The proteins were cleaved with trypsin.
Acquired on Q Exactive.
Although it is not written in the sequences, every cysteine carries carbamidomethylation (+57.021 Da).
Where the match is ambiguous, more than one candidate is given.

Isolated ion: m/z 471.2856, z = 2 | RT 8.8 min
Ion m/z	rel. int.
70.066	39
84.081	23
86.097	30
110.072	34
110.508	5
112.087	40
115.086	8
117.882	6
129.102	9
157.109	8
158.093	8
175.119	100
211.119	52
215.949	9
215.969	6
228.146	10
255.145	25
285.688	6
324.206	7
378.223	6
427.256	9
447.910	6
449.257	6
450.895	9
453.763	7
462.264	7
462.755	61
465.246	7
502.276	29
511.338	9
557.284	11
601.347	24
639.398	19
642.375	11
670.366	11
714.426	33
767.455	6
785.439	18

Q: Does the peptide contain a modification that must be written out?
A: No, none.

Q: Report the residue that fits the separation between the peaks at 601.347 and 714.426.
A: A difference of 113.079 is observed; it matches leucine or isoleucine (L/I), residue mass 113.084.

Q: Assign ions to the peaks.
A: 86.097 (L/I immonium) | 112.087 (R-NH3 immonium) | 157.109 (y1-H2O) | 158.093 (y1-NH3) | 175.119 (y1) | 211.119 (b2-NH3) | 228.146 (b2) | 324.206 (b3-NH3) | 427.256 (y7-NH3^2+) | 502.276 (y4) | 511.338 (b5) | 601.347 (y5) | 639.398 (b6) | 714.426 (y6) | 767.455 (b7)

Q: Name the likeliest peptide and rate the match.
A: ARLVAQQR (99%)